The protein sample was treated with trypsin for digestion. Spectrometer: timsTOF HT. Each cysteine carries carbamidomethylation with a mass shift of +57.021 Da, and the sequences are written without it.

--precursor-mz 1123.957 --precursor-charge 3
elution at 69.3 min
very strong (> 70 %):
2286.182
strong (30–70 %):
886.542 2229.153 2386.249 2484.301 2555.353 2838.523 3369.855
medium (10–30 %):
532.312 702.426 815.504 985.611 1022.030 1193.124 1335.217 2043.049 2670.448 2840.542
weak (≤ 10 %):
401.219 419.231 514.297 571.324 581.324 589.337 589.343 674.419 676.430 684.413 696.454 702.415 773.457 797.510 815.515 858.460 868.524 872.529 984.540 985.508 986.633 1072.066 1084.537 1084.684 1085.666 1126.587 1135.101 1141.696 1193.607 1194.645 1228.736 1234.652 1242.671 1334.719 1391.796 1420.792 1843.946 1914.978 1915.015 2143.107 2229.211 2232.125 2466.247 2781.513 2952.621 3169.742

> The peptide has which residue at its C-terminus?
Lysine (K)

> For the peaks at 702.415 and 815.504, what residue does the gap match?
Observed difference: 113.089. Matching residue: leucine or isoleucine (L/I). Residue mass: 113.084.

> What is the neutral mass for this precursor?
A neutral mass of 3368.849 Da follows from (m/z − 1.00728) × 3.

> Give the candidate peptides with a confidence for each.
SLFAIGLLAVVGSVQAQNVLVHVDDAATTFVSK (0.99)

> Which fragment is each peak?
- b4-H2O, 401.219
- b4, 419.231
- b5-H2O, 514.297
- b5, 532.312
- b6-H2O, 571.324
- y5, 581.324
- b6, 589.337
- a7, 674.419
- b7-H2O, 684.413
- b7, 702.415
- b8, 815.504
- y16++, 858.460
- b9-H2O, 868.524
- b9, 886.542
- b10, 985.611
- y19++, 1022.030
- b11, 1084.684
- b12, 1141.696
- y23++, 1193.124
- b13, 1228.736
- y24++, 1242.671
- y26++, 1334.719
- y26++ 13C, 1335.217
- y17, 1843.946
- y18, 1914.978
- y19, 2043.049
- y21, 2229.153
- y22, 2286.182
- y24, 2484.301
- y25, 2555.353
- b27-H2O, 2670.448
- y27, 2781.513
- y28, 2838.523
- y31, 3169.742
- precursor, 3369.855